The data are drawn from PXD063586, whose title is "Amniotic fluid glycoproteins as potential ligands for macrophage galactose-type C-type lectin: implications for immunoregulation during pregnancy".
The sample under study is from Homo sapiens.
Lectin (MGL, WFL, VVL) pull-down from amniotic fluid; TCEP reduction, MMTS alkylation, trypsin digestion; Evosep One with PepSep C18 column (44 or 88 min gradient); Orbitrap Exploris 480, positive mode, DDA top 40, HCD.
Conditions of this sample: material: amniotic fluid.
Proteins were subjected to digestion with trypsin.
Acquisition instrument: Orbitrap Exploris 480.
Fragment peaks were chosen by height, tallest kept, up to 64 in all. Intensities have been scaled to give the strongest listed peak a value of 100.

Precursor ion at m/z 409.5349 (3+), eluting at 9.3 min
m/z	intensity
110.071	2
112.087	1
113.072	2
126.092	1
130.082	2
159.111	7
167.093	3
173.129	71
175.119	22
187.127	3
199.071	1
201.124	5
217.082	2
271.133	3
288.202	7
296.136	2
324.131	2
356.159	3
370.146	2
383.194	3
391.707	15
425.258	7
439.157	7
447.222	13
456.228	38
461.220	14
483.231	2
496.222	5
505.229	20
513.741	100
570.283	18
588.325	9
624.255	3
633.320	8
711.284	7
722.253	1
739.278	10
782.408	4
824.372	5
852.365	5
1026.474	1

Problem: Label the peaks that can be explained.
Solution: 110.071 [imm(H)] | 112.087 [imm(R-NH3)] | 173.129 [a2] | 175.119 [y1] | 201.124 [b2] | 288.202 [y2] | 296.136 [internal-EH[Carbamidomethyl]-CO] | 324.131 [internal-EH[Carbamidomethyl]] | 383.194 [y5-NH3++] | 391.707 [y5++] | 425.258 [y3] | 439.157 [internal-DEH[Carbamidomethyl]] | 447.222 [y6-H2O++] | 456.228 [y6++] | 505.229 [y7-NH3++] | 513.741 [y7++] | 570.283 [y8++] | 588.325 [y4] | 624.255 [internal-EH[Carbamidomethyl]YH] | 782.408 [y5] | 1026.474 [y7]

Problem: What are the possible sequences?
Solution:
1. SLDEH[Carbamidomethyl]YHIR | probable

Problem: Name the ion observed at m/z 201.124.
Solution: mz=201.124; ion=b2; description=the first 2 residues (SL), charge 1+

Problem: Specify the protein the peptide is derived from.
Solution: Apolipoprotein B-100 (APOB, P04114), residues 2211 to 2219.

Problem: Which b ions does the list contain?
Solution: b2.